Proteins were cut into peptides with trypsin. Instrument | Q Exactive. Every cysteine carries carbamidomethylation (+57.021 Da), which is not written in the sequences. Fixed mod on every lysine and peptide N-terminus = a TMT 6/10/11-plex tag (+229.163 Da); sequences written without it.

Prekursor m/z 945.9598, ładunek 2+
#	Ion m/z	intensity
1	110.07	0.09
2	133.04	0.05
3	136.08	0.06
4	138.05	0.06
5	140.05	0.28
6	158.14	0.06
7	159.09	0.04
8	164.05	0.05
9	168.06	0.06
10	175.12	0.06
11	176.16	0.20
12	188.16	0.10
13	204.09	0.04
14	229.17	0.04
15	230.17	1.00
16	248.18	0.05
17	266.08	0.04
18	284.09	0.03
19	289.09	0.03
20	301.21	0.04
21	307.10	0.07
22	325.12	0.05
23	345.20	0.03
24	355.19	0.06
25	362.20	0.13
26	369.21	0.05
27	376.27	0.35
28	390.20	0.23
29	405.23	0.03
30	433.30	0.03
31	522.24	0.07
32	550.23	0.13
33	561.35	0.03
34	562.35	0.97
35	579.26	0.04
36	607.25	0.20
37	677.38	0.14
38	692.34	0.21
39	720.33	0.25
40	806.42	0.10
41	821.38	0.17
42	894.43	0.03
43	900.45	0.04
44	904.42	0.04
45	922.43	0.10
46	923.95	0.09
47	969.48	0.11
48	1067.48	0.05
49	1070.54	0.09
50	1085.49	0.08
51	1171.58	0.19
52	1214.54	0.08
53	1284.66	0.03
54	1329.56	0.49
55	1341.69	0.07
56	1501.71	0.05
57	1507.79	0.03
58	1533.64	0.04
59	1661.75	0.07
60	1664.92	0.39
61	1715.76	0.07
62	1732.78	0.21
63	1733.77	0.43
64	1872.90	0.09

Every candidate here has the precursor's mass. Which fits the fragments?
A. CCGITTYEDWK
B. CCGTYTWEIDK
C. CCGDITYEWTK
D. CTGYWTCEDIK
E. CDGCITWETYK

A
The number of matched b and y ions is 19 for A, 7 for B, 7 for C, 3 for D and 3 for E.

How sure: 99%
Matched peaks: imm C(cam) 133.04, imm Y 136.08, imm W 159.09, tag ion 230.17, a1 362.20, y1 376.27, b1 390.20, a2 522.24, b2 550.23, y2 562.35, a3 579.26, b3 607.25, y3 677.38, a4 692.34, b4 720.33, y4 806.42, b5 821.38, a6 894.43, b6-H2O 904.42, b6 922.43, y5 969.48, b7-H2O 1067.48, y6 1070.54, b7 1085.49, y7 1171.58, b8 1214.54, y8 1284.66, b9 1329.56, y9 1341.69, y10 1501.71